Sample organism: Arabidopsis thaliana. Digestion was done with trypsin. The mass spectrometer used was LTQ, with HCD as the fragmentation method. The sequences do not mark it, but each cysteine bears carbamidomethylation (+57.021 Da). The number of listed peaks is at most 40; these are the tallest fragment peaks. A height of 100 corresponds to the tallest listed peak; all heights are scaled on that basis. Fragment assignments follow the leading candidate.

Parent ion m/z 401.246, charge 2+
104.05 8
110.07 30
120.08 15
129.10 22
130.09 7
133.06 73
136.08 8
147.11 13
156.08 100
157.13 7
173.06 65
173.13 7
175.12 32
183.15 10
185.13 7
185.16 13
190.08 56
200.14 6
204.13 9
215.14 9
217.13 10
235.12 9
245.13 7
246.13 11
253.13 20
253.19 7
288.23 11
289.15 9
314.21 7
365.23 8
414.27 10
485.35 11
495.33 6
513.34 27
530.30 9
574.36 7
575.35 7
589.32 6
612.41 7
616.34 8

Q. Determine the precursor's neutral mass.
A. 800.477 Da, from (m/z − 1.00728) × 2.

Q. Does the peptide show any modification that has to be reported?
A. None.

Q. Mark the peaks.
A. y1 at 133.06 | y2 at 190.08 | y3 at 289.15 | b2 at 200.14 | b4 at 414.27 | b5 at 513.34 | b6 at 612.41 | y2-NH3 at 173.06 | b5-H2O at 495.33 | TLV internal at 314.21

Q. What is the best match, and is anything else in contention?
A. KATLVVGN
Chance of being right: 0.99
Runners-up: -

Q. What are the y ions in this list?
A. y1, y2 and y3.

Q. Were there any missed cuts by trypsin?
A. Yes: after K1 (1 in all).

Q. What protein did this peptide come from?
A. Large ribosomal subunit protein uL2z (RPL8A, P46286), residues 93 to 100 (not unique: other genes encoding it, 1).